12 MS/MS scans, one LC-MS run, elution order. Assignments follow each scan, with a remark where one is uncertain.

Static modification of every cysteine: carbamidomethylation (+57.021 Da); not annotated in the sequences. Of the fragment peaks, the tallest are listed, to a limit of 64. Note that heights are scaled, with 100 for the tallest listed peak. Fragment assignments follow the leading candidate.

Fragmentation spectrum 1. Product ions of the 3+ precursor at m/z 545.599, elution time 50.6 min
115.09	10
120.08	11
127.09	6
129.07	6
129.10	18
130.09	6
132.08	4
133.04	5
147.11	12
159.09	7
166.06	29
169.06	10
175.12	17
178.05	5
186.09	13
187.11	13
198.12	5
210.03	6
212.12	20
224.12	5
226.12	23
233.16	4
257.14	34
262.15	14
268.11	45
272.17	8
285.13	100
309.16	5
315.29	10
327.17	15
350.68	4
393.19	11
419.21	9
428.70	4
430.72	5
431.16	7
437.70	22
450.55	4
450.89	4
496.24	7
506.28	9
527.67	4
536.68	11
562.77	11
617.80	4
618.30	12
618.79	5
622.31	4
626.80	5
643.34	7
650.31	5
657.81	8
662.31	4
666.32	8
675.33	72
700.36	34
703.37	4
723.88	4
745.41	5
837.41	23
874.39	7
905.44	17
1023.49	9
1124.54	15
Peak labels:
175.12 y1
393.19 y3
506.28 y4
643.34 y5
700.36 y6
350.68 y6^2
837.41 y7
419.21 y7^2
1023.49 y8
1124.54 y9
562.77 y9^2
626.80 y10^2
675.33 y11^2
450.55 y11^3
496.24 y12^3
285.13 b2
617.80 y10-H2O^2
618.30 y10-NH3^2
666.32 y11-H2O^2
257.14 a2
198.12 int. PQ-CO
226.12 int. PQ
309.16 int. PQT-H2O
327.17 int. PQT
650.31 int. PQTWH
120.08 F immonium
159.09 W immonium
450.89 y11^3 M+1
Peptide candidates:
1. FHPQTWHGHISMR at M+1	99%
Modified residues: none; Bonds covered: 11 of 12

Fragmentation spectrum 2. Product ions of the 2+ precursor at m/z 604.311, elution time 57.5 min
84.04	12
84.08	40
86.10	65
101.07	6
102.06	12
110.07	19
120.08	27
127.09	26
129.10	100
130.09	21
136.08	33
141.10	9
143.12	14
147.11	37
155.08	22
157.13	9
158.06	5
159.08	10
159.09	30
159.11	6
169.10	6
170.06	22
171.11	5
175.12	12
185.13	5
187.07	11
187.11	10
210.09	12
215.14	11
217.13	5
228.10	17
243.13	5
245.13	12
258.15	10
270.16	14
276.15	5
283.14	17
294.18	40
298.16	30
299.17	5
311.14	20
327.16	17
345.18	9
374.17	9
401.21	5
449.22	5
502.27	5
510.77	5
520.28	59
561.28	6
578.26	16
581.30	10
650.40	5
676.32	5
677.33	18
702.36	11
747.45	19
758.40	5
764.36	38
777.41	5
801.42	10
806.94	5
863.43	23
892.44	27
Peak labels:
147.11 y1
276.15 y2
520.28 y4
777.41 y7
892.44 y8
510.77 y9^2
129.10 y1-H2O
130.09 y1-NH3
258.15 y2-H2O
502.27 y4-H2O
298.16 b2-NH3
374.17 int. PFE
84.04 E-H2O immonium
84.08 K-NH3 immonium
102.06 E immonium
120.08 F immonium
159.09 W immonium
Peptide candidates:
1. WKDSAVPFEK at M+1	99%
Modified residues: none; Bonds covered: 6 of 9

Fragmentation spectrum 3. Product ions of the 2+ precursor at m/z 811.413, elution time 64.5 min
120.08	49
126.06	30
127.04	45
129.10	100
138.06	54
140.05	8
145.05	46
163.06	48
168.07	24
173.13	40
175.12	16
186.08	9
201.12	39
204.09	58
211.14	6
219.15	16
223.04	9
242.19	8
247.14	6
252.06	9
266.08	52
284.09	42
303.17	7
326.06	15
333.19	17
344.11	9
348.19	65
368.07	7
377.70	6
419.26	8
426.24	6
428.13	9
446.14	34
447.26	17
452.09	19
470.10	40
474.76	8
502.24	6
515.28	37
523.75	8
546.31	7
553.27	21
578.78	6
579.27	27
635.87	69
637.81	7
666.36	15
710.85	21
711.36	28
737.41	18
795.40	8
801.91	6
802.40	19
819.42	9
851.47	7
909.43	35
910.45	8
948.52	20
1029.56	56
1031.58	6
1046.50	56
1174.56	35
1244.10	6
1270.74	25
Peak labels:
175.12 y1
333.19 y3
553.27 y5
666.36 y6
795.40 y7
909.43 y8
1046.50 y9
523.75 y9^2
1174.56 y10
710.85 y12^2
201.12 b2
348.19 b3
447.26 b4
578.78 y10-H2O^2
579.27 y10-NH3^2
173.13 a2
419.26 a4
801.91 parent-H2O^2
802.40 parent-NH3^2
120.08 F immonium
711.36 y12^2 M+1
Peptide candidates:
1. SIFVQHNEIGYGTR at M+1	99%
Modified residues: none; Bonds covered: 10 of 13

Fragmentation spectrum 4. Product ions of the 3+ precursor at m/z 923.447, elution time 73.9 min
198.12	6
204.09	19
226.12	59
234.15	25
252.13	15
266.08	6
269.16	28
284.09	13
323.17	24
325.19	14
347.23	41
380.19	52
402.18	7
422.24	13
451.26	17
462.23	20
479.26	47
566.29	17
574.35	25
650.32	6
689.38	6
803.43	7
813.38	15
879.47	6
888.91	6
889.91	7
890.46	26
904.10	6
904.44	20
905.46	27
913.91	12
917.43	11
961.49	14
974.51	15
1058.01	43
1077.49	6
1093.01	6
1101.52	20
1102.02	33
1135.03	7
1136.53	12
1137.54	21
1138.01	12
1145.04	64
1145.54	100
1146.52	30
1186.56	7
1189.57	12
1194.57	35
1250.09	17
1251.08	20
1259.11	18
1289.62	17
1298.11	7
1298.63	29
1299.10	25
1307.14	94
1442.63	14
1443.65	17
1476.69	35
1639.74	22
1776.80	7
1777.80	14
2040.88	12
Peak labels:
234.15 y2
347.23 y3
574.35 y5
689.38 y6
803.43 y7
890.46 y8
961.49 y9
1189.57 y11
1476.69 y14
1639.74 y15
1776.80 y16
888.91 y16^2
1058.01 y19^2
1101.52 y20^2
1145.04 y21^2
1194.57 y22^2
1307.14 y24^2
252.13 b3
380.19 b4
479.26 b5
566.29 b6
1093.01 y20-NH3^2
1136.53 y21-NH3^2
1250.09 y23-NH3^2
1298.11 y24-H2O^2
1298.63 y24-NH3^2
462.23 b5-NH3
974.51 b10-NH3
1259.11 b24-NH3^2
451.26 a5
917.43 parent-NH3^3
198.12 int. PQ-CO
226.12 int. PQ
323.17 int. PPQ
325.19 int. PQV
422.24 int. PPQV
1102.02 y20^2 M+1
1145.54 y21^2 M+1
1777.80 y16 M+1
Peptide candidates:
1. GPPQVSSPQLHYGETNNASNDNILSK at M+1	99%
Modified residues: none; Bonds covered: 17 of 25

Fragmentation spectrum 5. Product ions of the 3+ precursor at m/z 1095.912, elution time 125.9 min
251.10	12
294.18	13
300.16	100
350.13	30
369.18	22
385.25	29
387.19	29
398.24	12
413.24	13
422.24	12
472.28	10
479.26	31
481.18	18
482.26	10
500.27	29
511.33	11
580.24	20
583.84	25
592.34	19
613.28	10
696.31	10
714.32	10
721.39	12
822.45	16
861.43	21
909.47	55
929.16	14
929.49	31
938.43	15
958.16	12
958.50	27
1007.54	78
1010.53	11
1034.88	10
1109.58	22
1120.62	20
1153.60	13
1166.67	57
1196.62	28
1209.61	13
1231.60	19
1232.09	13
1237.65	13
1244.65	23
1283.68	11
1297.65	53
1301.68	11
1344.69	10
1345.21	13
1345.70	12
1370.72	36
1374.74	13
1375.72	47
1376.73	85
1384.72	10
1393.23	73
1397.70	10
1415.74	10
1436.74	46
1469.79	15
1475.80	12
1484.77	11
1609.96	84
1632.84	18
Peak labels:
1007.54 y8
1120.62 y9
1283.68 y10
1370.72 y11
1469.79 y12
1632.84 y13
1244.65 y21^2
1344.69 y23^2
1393.23 y24^2
1436.74 y25^2
300.16 b3
413.24 b4
500.27 b5
1384.72 y24-NH3^2
1484.77 y26-NH3^2
482.26 b5-H2O
385.25 a4
472.28 a5
369.18 int. KEE-H2O
387.19 int. KEE
613.28 int. PSIAED
Peptide candidates:
1. LADISPSIAEDLKEAVYVSYLPTKEEYIK at M+1	90%
Modified residues: none; Bonds covered: 11 of 28

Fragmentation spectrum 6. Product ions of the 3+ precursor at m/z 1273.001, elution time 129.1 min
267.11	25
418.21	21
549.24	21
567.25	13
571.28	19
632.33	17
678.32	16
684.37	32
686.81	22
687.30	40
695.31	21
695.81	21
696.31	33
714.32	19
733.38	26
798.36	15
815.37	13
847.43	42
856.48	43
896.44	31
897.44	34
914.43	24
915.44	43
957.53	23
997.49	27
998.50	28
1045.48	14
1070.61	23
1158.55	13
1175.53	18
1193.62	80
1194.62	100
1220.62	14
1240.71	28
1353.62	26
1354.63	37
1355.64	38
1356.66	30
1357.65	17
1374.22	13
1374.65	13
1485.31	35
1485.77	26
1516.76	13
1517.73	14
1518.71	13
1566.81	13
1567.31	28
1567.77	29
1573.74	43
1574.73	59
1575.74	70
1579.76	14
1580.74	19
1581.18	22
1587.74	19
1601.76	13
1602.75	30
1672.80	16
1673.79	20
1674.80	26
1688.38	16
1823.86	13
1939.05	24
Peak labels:
856.48 y8
957.53 y9
1070.61 y10
1240.71 y12
1939.05 y18
1485.77 y26^2
1567.31 y27^2
1688.38 y29^2
571.28 b6
684.37 b7
847.43 b8
1220.62 b11
Peptide candidates:
1. AAGNKEIYPYILQ(+0.98)QCKPVMEELGILTPEELGLAK	35%
2. AAGNKEIYPYILQQ(+0.98)CKPVMEELGILTPEELGLAK	30%
3. AAGNKEIYPYILQQCKPVMEELGILTPEELGLAK at M+1	20%

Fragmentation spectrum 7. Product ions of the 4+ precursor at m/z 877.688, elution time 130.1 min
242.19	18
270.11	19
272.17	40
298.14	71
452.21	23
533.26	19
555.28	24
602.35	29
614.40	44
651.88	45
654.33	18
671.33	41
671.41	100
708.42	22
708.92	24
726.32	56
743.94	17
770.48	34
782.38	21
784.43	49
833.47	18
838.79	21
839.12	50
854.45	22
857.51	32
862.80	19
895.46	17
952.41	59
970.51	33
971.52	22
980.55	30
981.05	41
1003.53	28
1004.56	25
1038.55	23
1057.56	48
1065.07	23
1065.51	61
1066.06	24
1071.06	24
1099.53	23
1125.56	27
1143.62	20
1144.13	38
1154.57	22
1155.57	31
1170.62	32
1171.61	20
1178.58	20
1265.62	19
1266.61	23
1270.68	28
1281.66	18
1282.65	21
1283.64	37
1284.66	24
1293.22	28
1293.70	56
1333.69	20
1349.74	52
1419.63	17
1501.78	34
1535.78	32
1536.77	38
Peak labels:
272.17 y2
671.33 y6
784.43 y7
970.51 y8
1057.56 y9
1170.62 y10
1333.69 y11
1501.78 y13
1071.06 y19^2
726.32 b6
952.41 b8
1065.51 b9
533.26 b9^2
1178.58 b10
1265.62 b11
654.33 y6-NH3
270.11 int. GN(+0.98)P
Peptide candidates:
1. NHPYDVPEIISTPIEQGN(+0.98)PAYLSWIGENVPR at M+1	50%
2. NHPYDVPEIISTPIEQGNPAYLSWIGENVPR at M+2	25%
3. NHPYDVPEIISTPIEQ(+0.98)GNPAYLSWIGENVPR at M+1	10%

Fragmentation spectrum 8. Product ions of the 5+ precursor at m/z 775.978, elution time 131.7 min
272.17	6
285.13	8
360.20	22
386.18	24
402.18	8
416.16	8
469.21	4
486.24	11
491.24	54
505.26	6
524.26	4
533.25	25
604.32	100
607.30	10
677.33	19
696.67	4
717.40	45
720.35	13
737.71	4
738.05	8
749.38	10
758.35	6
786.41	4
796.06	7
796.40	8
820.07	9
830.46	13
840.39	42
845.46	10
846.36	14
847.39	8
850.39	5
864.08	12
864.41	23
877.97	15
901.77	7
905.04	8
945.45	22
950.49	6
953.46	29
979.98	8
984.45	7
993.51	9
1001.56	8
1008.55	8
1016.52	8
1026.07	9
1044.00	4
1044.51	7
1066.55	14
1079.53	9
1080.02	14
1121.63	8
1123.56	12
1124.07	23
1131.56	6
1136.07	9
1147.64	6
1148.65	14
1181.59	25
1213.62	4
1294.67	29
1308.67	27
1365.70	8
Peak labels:
360.20 y3
491.24 y4
604.32 y5
717.40 y6
845.46 y7
1016.52 y9
1131.56 y10
386.18 b3
533.25 b4
846.36 b7
945.45 b8
979.98 b16^2
1044.00 b17^2
1079.53 b18^2
1136.07 b19^2
1080.02 y20-H2O^2
505.26 a4
285.13 int. FH
Peptide candidates:
1. TFHFPTDVPEKFHDFLQALNASNSDGNQILMANR at M+1	80%
2. none of these	20%

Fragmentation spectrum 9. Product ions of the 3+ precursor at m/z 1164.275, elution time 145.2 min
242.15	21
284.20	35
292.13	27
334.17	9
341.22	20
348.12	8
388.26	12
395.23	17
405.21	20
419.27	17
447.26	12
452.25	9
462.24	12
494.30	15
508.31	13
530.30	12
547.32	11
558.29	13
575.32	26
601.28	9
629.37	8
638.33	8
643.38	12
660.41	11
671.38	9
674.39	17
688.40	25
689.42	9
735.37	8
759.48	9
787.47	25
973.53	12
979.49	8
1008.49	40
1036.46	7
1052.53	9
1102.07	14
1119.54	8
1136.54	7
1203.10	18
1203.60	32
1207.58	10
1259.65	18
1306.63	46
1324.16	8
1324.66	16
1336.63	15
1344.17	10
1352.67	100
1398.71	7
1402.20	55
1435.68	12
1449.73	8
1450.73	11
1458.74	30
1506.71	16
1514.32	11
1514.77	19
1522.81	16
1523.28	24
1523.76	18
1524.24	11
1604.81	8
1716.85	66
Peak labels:
388.26 y4
735.37 y6
979.49 y8
1306.63 y11
1435.68 y12
1506.71 y13
1716.85 y15
1052.53 y19^2
1102.07 y20^2
1203.10 y22^2
1259.65 y23^2
1324.16 y24^2
1352.67 y25^2
1402.20 y26^2
1458.74 y27^2
284.20 b3
447.26 b4
575.32 b5
688.40 b6
787.47 b7
973.53 b9
1344.17 y25-NH3^2
1449.73 y27-H2O^2
558.29 b5-NH3
671.38 b6-NH3
419.27 a4
547.32 a5
660.41 a6
759.48 a7
242.15 int. QL
292.13 int. YQ
334.17 int. GLY
341.22 int. QLV
405.21 int. LYQ
462.24 int. GLYQ
1203.60 y22^2 M+1
1324.66 y24^2 M+1
Peptide candidates:
1. LGLYQLVGEISDVGTTKPIAEPTEMLW(+31.99)EAGIK	85%
2. none of these	15%
Modified residues: dioxidation on W27; Bonds covered: 17 of 31

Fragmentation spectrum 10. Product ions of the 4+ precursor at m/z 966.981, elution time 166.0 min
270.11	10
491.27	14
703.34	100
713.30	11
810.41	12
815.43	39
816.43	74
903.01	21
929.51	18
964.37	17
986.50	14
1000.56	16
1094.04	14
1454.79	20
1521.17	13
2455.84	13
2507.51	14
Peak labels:
491.27 y4
703.34 y6
816.43 y7
929.51 y8
1000.56 y9
270.11 int. PGD
Peptide candidates:
1. SLPDNIYLVMSTLPGDEYECLPNLQAILPDACLK at M+2	55%
2. none of these	45%

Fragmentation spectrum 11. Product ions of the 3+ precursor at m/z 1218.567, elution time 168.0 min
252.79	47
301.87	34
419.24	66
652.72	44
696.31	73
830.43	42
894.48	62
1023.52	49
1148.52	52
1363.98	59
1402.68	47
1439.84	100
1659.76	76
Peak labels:
419.24 y3
894.48 y7
1023.52 y8
1402.68 y11
1659.76 y14
1148.52 b9
Peptide candidates:
1. VWLDTNQYQQDMAATVQGAEDTYETFNILMR at M+2	55%
2. none of these	45%

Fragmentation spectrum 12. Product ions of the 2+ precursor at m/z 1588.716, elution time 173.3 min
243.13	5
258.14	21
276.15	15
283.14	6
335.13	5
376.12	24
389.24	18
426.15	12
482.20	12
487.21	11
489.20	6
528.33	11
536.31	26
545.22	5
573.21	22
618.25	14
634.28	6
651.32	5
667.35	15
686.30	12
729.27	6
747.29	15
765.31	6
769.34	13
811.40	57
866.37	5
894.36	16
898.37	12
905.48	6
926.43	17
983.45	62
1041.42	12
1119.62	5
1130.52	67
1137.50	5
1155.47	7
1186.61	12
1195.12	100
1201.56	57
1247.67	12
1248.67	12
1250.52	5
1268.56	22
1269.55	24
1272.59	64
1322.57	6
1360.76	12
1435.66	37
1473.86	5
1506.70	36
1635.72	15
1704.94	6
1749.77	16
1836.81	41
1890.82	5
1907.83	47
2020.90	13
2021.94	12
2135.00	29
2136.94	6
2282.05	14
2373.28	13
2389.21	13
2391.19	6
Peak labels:
276.15 y2
389.24 y3
536.31 y4
667.35 y5
811.40 y7
926.43 y8
983.45 y9
1130.52 y10
1201.56 y11
1272.59 y12
1435.66 y13
1506.70 y14
1635.72 y15
1749.77 y16
1836.81 y17
1907.83 y18
2135.00 y20
2282.05 y21
376.12 b3
489.20 b4
618.25 b5
747.29 b6
894.36 b7
1041.42 b8
1155.47 b9
1268.56 b10
258.14 y2-H2O
1890.82 y18-NH3
729.27 b6-H2O
1322.57 b11-NH3
243.13 int. LE
487.21 int. EDLE
Peptide candidates:
1. MEDLEEFFNLASNEAYAAFGDGSMFIEK at M+1	90%
Modified residues: none; Bonds covered: 23 of 27

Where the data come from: This sample is of Nematostella vectensis origin. Proteins were proteolysed with trypsin. Instrument: Q Exactive (fragmentation by HCD).